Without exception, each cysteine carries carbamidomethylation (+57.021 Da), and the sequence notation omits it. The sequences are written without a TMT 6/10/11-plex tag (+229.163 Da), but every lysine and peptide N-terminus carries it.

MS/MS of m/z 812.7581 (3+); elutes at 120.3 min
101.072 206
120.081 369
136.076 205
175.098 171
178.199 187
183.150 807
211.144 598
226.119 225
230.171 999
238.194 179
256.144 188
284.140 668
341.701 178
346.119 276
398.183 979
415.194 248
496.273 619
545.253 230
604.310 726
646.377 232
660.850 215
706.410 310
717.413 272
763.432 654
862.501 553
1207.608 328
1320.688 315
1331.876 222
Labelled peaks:
496.27: b_2 +HE
706.41: b_4 +PI
763.43: b_5 +G
862.50: b_6 +V
1207.61: b_9 +CGQ
604.31: b_9^2
1320.69: b_10 +I
660.85: b_10^2
346.12: CGQ internal
398.18: PWN internal
545.25: PWNF internal
101.07: imm. Q
120.08: imm. F
230.17: tag ion
Candidates, best first: {"HEPIGVCGQIIPWNFPLVM": 0.90}
Modified residues: only the fixed ones
Elemental formula: C111[13C]4H175N26[15N]O27S2
Precursor mass error: -7.1 ppm
Bonds covered: 6 of 18
Protein match: Retinal dehydrogenase 2 (aldh1a2, Q90XS8)
Taxon: Danio rerio

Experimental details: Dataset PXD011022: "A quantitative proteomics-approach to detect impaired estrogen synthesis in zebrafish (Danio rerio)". Sampled organism(s): Danio rerio. Conditions of this sample: material: testis; time: 21 days exposure. The enzyme used for digestion was trypsin. Analysis was carried out on Q Exactive.